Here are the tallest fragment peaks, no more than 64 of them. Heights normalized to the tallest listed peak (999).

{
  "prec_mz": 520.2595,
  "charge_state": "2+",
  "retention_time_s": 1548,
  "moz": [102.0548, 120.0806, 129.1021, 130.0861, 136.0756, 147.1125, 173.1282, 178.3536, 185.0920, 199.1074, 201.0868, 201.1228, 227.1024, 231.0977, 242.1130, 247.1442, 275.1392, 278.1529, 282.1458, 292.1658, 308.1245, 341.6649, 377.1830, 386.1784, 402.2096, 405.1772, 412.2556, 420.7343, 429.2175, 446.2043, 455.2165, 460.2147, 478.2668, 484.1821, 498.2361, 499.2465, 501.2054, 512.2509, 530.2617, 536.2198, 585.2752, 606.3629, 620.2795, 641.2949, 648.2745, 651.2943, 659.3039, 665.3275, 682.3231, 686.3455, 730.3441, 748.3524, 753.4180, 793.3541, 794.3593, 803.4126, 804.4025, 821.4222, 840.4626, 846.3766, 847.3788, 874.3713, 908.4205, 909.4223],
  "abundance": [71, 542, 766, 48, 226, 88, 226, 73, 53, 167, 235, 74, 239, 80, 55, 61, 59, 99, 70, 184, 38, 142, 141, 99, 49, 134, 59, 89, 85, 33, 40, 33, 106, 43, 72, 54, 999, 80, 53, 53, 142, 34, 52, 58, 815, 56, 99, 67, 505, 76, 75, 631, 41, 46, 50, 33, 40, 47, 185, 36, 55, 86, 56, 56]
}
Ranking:
1. YKPPSFTEA [60%]
Precursor neutral mass: 1038.504 Da
Identified fragments:
651.2943  y6
748.3524  y7
292.1658  b2
821.4222  b7
201.0868  y2-H2O
730.3441  y7-H2O
275.1392  b2-NH3
278.1529  b5-H2O++
803.4126  b7-H2O
804.4025  b7-NH3
402.2096  b7-H2O++
282.1458  PPS internal
530.2617  PPSFT internal
659.3039  PPSFTE internal
102.0548  Imm-E
120.0806  Imm-F
136.0756  Imm-Y

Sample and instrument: Source organism: Arabidopsis thaliana. Label-free proteomics of Arabidopsis seedlings overexpressing AtYchF1 or AtRPS7 in their respective knockdown mutant backgrounds. Lines expressing interaction-deficient mutant forms are included to assess the functional significance of the YchF1–RPS7 interaction, with Columbia wild type as a control. Sample conditions: material: whole seedlings; time: 11 days old. The protease used was trypsin. Instrument: Orbitrap Fusion Lumos, HCD.